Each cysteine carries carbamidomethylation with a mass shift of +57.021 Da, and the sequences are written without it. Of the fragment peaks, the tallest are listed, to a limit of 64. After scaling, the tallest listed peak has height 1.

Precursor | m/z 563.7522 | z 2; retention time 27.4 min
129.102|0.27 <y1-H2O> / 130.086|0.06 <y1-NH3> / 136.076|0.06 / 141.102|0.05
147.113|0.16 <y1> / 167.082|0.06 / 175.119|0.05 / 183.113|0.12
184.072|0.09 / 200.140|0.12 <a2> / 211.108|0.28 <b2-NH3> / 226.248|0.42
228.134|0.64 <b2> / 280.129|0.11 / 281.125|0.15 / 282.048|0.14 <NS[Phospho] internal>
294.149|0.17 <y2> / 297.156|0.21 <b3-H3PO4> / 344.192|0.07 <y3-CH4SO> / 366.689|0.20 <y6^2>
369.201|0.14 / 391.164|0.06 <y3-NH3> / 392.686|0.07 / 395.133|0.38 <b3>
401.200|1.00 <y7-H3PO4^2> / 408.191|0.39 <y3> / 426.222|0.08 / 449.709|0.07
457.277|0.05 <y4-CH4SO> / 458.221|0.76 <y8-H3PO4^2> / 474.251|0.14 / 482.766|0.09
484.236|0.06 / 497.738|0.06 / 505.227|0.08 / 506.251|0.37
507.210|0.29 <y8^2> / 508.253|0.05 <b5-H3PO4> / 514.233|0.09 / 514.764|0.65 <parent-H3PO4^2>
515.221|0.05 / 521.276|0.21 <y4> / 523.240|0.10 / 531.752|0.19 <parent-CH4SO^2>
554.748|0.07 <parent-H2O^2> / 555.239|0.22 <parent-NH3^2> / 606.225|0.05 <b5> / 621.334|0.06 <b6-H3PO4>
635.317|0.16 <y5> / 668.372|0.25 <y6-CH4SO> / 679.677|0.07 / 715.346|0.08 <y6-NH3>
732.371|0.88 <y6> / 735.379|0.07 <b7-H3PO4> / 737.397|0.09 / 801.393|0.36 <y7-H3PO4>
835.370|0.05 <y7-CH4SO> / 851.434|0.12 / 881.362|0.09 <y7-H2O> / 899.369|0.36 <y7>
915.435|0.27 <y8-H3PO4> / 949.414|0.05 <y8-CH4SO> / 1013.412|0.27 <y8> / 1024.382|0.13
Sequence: INS[Phospho]PNLNM[Oxidation]K 99%
Mods: phosphorylation on S3 and oxidation on M8
Molecular formula: C43H76N13O18PS
Theoretical neutral mass: 1125.4890 Da
Error: +0.8 ppm
Share of listed intensity explained: 77%
Bonds covered: 8 of 8
Stretches of unproven order: none

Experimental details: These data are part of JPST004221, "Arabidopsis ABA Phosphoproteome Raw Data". organism=Arabidopsis thaliana. Sample details: strain: Col-0; genotype: wild type; material: shoot; treatment: abscisic acid (ABA); dose: 50 µM; time: 90 min; extract: phosphopeptide enrichment (HAMMOC). Proteins were cut into peptides with trypsin. Peptides were fragmented with HCD and the spectra were recorded on Q Exactive.